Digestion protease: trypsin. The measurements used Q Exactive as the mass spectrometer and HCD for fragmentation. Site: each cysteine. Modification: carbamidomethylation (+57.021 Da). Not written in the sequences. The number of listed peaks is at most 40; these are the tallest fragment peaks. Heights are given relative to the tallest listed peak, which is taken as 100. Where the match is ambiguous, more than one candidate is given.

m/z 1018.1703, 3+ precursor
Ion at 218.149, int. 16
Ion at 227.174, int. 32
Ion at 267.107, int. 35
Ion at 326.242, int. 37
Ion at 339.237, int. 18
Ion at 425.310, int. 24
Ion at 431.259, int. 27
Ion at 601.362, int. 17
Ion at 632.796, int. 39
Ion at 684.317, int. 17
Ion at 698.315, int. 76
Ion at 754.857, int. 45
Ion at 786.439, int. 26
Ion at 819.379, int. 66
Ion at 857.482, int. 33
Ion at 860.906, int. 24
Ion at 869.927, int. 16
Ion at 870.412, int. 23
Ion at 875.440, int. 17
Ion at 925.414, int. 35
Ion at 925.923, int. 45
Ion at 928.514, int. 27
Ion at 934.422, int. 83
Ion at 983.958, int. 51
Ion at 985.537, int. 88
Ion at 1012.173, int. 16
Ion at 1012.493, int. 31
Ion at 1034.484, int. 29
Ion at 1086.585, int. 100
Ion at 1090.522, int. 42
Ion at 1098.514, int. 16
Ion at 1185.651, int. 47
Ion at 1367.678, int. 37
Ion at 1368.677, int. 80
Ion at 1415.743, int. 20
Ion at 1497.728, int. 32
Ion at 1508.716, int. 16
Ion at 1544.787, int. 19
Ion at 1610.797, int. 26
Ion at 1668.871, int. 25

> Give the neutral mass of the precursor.
3051.489 Da, from (m/z − 1.00728) × 3.

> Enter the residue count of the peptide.
Peptide length = 28 residues.

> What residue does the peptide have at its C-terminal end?
Lysine, symbol K.

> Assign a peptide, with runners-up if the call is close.
#1 HEQEIERDLNMIETEVTGAANAAVNVAK (prob. 0.99)

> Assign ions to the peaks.
1086.585 y12; 985.537 y11; 934.422 b15²⁺; 698.315 b11²⁺; 819.379 b13²⁺; 983.958 b16²⁺; 1185.651 y13; 925.923 b15-H2O²⁺+i; 754.857 b12²⁺; 632.796 b10²⁺; 925.414 b15-H2O²⁺; 267.107 b2; 857.482 y9; 1012.493 prec-NH3³⁺; 1034.484 b17²⁺; 431.259 y4; 928.514 y10; 786.439 y8; 860.906 b14-H2O²⁺; 1415.743 y15; 1544.787 y16; 601.362 y6; 1012.173 prec-H2O³⁺; 1508.716 b12; 218.149 y2; 1098.514 b19²⁺

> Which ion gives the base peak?
m/z: 1086.585 | Ion: y12 | Description: the last 12 residues (TGAANAAVNVAK), charge 1+

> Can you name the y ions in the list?
y2, y4, y6, y8, y9, y10, y11, y12, y13, y15 and y16.

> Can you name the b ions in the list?
b2, b10, b11, b12, b13, b15, b16, b17 and b19.

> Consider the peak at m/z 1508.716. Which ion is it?
m/z 1508.716 is labelled b12, which refers to the first 12 residues (HEQEIERDLNMI), charge 1+.